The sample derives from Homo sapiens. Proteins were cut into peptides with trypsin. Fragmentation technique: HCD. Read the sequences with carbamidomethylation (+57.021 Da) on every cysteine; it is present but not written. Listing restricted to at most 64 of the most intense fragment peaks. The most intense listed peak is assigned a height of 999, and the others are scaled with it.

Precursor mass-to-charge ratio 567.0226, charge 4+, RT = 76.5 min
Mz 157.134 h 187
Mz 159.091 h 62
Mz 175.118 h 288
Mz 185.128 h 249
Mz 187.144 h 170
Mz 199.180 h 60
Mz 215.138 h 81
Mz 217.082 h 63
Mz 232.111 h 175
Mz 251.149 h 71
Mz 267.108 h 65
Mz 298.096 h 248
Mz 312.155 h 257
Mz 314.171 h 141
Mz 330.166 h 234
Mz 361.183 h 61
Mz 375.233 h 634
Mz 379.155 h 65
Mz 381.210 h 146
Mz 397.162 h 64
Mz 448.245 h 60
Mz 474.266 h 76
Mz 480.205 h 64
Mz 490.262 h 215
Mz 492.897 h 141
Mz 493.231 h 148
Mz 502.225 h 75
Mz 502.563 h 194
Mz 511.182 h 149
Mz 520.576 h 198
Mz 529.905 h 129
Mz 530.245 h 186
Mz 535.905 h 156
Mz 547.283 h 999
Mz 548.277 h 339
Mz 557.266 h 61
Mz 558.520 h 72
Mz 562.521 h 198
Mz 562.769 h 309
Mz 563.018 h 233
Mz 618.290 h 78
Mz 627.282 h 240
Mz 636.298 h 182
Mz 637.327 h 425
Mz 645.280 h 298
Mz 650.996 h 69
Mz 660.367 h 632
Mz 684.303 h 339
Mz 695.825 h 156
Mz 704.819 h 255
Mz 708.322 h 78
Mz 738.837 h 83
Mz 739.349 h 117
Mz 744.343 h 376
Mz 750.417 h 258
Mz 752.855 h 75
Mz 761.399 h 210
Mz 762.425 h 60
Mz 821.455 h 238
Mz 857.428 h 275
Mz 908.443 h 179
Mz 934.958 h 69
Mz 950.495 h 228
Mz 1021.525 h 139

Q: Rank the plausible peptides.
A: HCVTFVLHEEDHTLGN[+0.9840]SLR
Match probability: 99%

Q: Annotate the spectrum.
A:
y(1)	175.118
y(3)	375.233
y(4)	490.262
y(5)	547.283
y(6)	660.367
y(7) 2+	381.210
y(11) 2+	636.298
y(12) 2+	704.819
y(16) 2+	934.958
b(2)	298.096
b(3)	397.162
b(5)	645.280
b(6)	744.343
b(7)	857.428
b(11) 2+	684.303
b(12) 3+	502.225
b(13) 3+	535.905
y(12)-H2O 2+	695.825
y(13)-NH3 2+	752.855
b(3)-H2O	379.155
b(4)-H2O	480.205
parent-H2O 4+	562.521
parent-NH3 4+	562.769
int TL-CO	187.144
int TL	215.138
int LH	251.149
int HE	267.108
parent-NH3 4+ isotope	563.018